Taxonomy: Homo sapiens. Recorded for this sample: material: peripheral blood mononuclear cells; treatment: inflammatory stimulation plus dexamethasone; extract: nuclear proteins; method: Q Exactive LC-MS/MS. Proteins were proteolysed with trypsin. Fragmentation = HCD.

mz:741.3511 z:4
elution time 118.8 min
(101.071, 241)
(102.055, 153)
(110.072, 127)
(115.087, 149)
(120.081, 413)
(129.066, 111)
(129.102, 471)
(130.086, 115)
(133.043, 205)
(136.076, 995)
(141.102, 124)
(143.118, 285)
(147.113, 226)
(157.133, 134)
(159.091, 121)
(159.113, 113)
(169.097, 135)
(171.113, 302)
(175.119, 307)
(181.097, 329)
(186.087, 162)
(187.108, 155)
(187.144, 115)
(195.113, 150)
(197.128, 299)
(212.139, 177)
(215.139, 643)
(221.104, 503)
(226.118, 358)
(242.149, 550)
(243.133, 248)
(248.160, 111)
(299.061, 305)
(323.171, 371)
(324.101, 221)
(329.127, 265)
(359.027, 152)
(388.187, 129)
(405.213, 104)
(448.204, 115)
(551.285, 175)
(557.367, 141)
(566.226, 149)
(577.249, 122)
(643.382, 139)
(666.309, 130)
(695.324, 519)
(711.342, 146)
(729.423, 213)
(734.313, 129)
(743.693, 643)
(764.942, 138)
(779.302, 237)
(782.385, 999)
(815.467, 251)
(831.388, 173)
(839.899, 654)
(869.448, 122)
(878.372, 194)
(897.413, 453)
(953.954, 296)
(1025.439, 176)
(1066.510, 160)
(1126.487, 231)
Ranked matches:
1) EIYC[Carbamidomethyl]PAPPQIDN[Deamidated]GIIQGERDHYGYR: good, 90%
Mods: carbamidomethylation on C4 and deamidation on N12
Chemical formula: C130H192N36O42S
Neutral mass: 2961.375 Da
Explained peaks:
101.07 → imm Q
102.06 → a1
110.07 → imm H
133.04 → imm C(cam)
136.08 → imm Y
141.10 → int(PA-CO)
143.12 → int(GI-CO)
169.10 → int(PA)
171.11 → int(GI)
175.12 → y1
186.09 → int(QG)
195.11 → int(PP)
215.14 → a2
226.12 → int(PQ)
242.15 → int(QI)
243.13 → b2
323.17 → int(PPQ)
324.10 → int(YC[Carbamidomethyl])
329.13 → int(C[Carbamidomethyl]PA)
388.19 → b3-H2O
551.29 → int(PPQID)
566.23 → b4
666.31 → int(PPQIDN[Deamidated])
695.32 → y5
711.34 → y18+++
734.31 → b6
743.69 → y19+++
782.39 → y13++
831.39 → y14-NH3++
839.90 → y14++
897.41 → y15++
953.95 → y16++
1066.51 → y18++